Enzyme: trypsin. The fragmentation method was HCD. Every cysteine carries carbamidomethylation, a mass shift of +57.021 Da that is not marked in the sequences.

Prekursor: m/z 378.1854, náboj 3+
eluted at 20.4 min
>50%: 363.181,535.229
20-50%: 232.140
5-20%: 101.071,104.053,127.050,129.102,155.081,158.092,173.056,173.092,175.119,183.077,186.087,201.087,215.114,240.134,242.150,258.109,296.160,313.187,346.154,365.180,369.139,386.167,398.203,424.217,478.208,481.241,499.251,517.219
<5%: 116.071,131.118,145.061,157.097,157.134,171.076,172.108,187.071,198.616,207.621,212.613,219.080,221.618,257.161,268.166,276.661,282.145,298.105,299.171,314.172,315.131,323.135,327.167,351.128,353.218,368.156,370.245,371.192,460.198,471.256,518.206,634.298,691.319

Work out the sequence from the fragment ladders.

Precursor record: m/z 378.1854 | charge 3+ | neutral mass 1131.534 Da.

y ions in order from the C-terminus, measured from water plus a proton (19.018):
y1 175.119: +156.101 = R
y2 232.140: +57.021 = G
y3 363.181: +131.041 = M
y4 478.208: +115.027 = D
y5 535.229: +57.021 = G
y6 634.298: +99.069 = V
y7 691.319: +57.021 = G
MH+ minus the last y ion: 441.22 = a gap of unknown composition

In the b series, reading runs from the N-terminus and begins at a proton (1.007):
b2 201.087: +200.080 = maybe A + E; order not shown
b3 314.172: +113.085 = L/I
b5 499.251: +185.079 = maybe A + N, or G + Q; order not shown

Given the precursor mass, the b ion at 314.172 and the y ion at 691.319 break bonds that are 128.06 apart: Q

Combined: [gap 200.080]LQGVGDMGR. These steps give only the mass of each gap. Each L may be isoleucine.

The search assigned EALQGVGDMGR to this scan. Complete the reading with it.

EA accounts for the 200.080 gap (calc. 200.080).
The whole peptide comes to 1131.534 Da, against 1131.534 measured.

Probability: 0.99
Fragment annotation:
* 101.07 = Imm-Q
* 104.05 = Imm-M
* 129.10 = int GV-CO
* 145.06 = int GD-CO
* 157.10 = int GV
* 158.09 = y1-NH3
* 173.06 = int GD
* 173.09 = a2
* 175.12 = y1
* 183.08 = b2-H2O
* 186.09 = int QG
* 201.09 = b2
* 215.11 = y2-NH3
* 232.14 = y2
* 242.15 = int LQ
* 296.16 = b3-H2O
* 299.17 = int LQG
* 313.19 = int ALQ
* 314.17 = b3
* 346.15 = y3-NH3
* 363.18 = y3
* 424.22 = b4-H2O
* 460.20 = y4-H2O
* 471.26 = a5
* 478.21 = y4
* 481.24 = b5-H2O
* 499.25 = b5
* 517.22 = y5-H2O
* 518.21 = y5-NH3
* 535.23 = y5
* 634.30 = y6
* 691.32 = y7